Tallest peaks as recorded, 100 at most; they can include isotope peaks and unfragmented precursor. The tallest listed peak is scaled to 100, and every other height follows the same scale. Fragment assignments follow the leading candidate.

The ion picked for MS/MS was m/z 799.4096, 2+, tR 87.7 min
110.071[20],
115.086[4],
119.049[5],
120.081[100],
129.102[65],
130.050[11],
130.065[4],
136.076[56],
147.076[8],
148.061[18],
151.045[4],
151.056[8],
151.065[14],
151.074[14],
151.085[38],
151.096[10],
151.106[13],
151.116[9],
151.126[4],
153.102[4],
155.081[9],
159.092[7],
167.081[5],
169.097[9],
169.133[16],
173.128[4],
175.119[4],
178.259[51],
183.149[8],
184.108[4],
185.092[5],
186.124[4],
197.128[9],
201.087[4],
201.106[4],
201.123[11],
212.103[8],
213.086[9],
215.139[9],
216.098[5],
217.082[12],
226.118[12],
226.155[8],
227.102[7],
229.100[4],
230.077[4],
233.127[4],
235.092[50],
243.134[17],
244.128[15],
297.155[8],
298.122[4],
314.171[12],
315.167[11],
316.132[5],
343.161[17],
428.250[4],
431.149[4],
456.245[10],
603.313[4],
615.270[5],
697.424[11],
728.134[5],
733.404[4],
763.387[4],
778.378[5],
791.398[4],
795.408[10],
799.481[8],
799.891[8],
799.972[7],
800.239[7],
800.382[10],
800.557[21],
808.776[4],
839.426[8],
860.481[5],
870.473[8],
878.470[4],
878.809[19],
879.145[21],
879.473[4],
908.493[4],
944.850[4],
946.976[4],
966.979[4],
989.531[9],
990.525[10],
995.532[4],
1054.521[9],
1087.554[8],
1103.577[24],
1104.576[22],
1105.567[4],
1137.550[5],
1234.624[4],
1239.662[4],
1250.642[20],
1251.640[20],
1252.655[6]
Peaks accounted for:
- imm(F), 120.081
- y1-H2O+, 130.050
- imm(Y), 136.076
- y1+, 148.061
- y2-H2O+, 217.082
- b3+, 230.077
- y2+, 235.092
- a4+, 315.167
- b4+, 343.161
- a5+, 428.250
- b5+, 456.245
- b7+, 697.424
- b8+, 860.481
- b9+, 989.531
- b9+ 13C, 990.525
- b10+, 1103.577
- b10+ 13C, 1104.576
- b11+, 1250.642
- b11+ 13C, 1251.640
Matches:
1. GDGLIKLYENFISE	secure
PTMs: none | Bonds covered: 10 of 13 | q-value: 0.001 | Protein: 26S proteasome non-ATPase regulatory subunit 13 (PSMD13, Q9UNM6) | Organism: Homo sapiens | Residues whose order the peaks leave open: G1-G3, K6-L7

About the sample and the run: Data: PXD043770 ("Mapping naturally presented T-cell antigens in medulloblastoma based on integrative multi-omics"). Sample: Homo sapiens. Recorded for this sample: material: brain tumor tissue; clinical group: medulloblastoma; extract: HLA class II immunoprecipitation (Tü39 and L243). The workflow contained no protease digestion step. These are HCD spectra acquired on Orbitrap Fusion Lumos.